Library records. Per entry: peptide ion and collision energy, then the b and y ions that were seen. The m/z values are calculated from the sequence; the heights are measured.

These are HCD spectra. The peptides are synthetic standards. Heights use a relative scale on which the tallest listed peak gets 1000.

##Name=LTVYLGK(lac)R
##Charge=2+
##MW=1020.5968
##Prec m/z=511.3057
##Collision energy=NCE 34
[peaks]
175.119/395[y1] 215.139/630[b2] 273.174/8[y4++] 314.207/24[b3] 354.706/27[y5++]
375.235/25[y2] 432.257/462[y3] 477.271/14[b4] 545.341/491[y4] 647.376/45[b6]
708.404/1000[y5] 807.472/757[y6] 908.520/264[y7]
END

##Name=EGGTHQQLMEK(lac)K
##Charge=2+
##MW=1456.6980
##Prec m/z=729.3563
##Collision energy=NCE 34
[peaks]
147.113/374[y1] 345.140/35[b4] 347.229/1000[y2] 369.662/50[b7++] 476.271/276[y3]
482.199/154[b5] 557.290/219[y8++] 607.312/266[y4] 607.814/49[y9++] 610.258/270[b6]
636.324/97[y10++] 664.835/101[y11++] 738.317/239[b7] 848.455/190[y6] 851.401/405[b8]
976.513/233[y7] 982.441/287[b9] 1111.484/397[b10] 1113.572/141[y8] 1311.600/93[b11]
END

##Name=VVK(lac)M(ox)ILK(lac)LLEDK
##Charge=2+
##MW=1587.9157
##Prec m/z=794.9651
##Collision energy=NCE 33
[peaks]
147.113/300[y1] 199.144/294[b2] 262.140/718[y2] 391.182/493[y3] 399.260/740[b3]
504.266/765[y4] 546.296/339[b4] 617.350/615[y5] 659.380/129[b5] 664.399/233[b10++]
695.897/227[y10++] 772.464/85[b6] 817.467/688[y6] 930.551/1000[y7] 972.580/78[b7]
1043.635/969[y8] 1085.664/119[b8] 1190.670/643[y9] 1327.791/327[b10] 1390.786/344[y10]
END

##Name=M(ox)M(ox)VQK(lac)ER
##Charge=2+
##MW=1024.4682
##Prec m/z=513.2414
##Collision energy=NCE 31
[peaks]
175.119/288[y1] 295.078/383[b2] 304.162/176[y2] 366.206/71[y5++] 394.146/83[b3]
439.724/171[y6++] 504.278/595[y3] 522.205/27[b4] 632.336/1000[y4] 722.321/32[b5]
731.405/782[y5] 878.440/104[y6]
END

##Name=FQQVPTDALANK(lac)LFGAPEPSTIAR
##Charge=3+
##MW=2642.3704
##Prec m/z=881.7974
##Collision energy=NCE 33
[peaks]
175.119/59[y1] 246.156/27[y2] 276.134/296[b2] 322.690/37[y6++] 359.240/19[y3]
404.193/350[b3] 435.738/86[y8++] 460.288/19[y4] 503.261/199[b4] 547.320/19[y5]
600.314/15[b5] 644.373/387[y6] 693.357/36[b12++] 701.362/24[b6] 773.415/32[y7]
870.468/1000[y8] 887.426/35[b8] 941.505/125[y9] 998.527/529[y10] 1000.510/70[b9]
1071.547/46[b10] 1145.595/466[y11] 1185.590/50[b11] 1258.679/144[y12] 1385.706/29[b12]
1458.795/15[y13] 1572.838/21[y14] 1643.875/24[y15]
END

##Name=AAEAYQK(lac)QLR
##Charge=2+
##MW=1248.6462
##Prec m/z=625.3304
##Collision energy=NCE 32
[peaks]
143.081/1000[b2] 175.119/409[y1] 272.124/665[b3] 288.203/196[y2] 343.161/328[b4]
372.722/69[y5++] 416.262/338[y3] 454.253/166[y6++] 489.772/19[y7++] 506.225/75[b5]
554.293/27[y8++] 589.812/9[y9++] 616.378/645[y4] 634.283/22[b6] 744.436/834[y5]
907.500/915[y6] 978.537/731[y7] 1075.542/14[b9] 1107.579/340[y8] 1178.616/34[y9]
END

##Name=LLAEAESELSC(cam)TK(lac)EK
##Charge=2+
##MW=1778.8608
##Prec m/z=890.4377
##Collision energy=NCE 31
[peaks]
147.113/558[y1] 227.175/1000[b2] 276.155/88[y2] 298.213/722[b3] 427.255/24[b4]
498.292/205[b5] 577.319/333[y4] 627.335/92[b6] 843.409/175[b8] 1282.583/79[y10]
1482.663/106[y12]
END

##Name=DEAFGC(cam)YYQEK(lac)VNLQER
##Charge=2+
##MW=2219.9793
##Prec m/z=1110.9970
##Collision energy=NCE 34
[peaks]
175.119/1000[y1] 245.077/466[b2] 304.162/151[y2] 316.114/313[b3] 432.220/153[y3]
545.304/73[y4] 659.347/357[y5] 758.416/219[y6] 958.532/200[y7] 1087.574/206[y8]
1215.633/146[y9] 1378.696/246[y10]
END

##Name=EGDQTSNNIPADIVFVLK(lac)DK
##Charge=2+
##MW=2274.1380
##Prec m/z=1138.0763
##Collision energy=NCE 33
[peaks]
147.113/59[y1] 262.140/99[y2] 302.098/26[b3] 430.157/37[b4] 462.256/260[y3]
531.205/29[b5] 575.340/355[y4] 674.408/189[y5] 821.477/262[y6] 846.322/72[b8]
920.545/82[y7] 959.406/84[b9] 1033.629/56[y8] 1148.656/34[y9] 1316.746/1000[y11]
1429.830/67[y12] 1543.873/44[y13]
END

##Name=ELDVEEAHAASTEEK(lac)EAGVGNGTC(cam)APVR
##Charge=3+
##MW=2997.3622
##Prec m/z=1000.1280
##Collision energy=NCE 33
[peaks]
175.119/714[y1] 358.161/369[b3] 371.240/1000[y3] 442.277/718[y4] 760.377/318[y7]
786.352/206[b7] 923.411/265[b8] 923.934/227[y17++] 931.441/944[y9] 994.448/580[b9]
1065.485/740[b10] 1087.531/484[y11] 1152.517/190[b11] 1382.607/174[b13] 1511.650/690[b14]
END

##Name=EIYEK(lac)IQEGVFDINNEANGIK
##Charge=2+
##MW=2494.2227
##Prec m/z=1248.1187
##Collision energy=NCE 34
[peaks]
147.113/283[y1] 243.134/717[b2] 260.197/108[y2] 317.218/358[y3] 406.197/534[b3]
431.261/460[y4] 502.298/664[y5] 535.240/473[b4] 631.341/274[y6] 735.356/817[b5]
745.384/544[y7] 848.440/257[b6] 859.427/1000[y8] 972.511/616[y9] 1087.538/665[y10]
1234.606/843[y11] 1333.675/172[y12] 1390.696/932[y13] 1519.739/467[y14] 1647.797/303[y15]
1760.881/284[y16]
END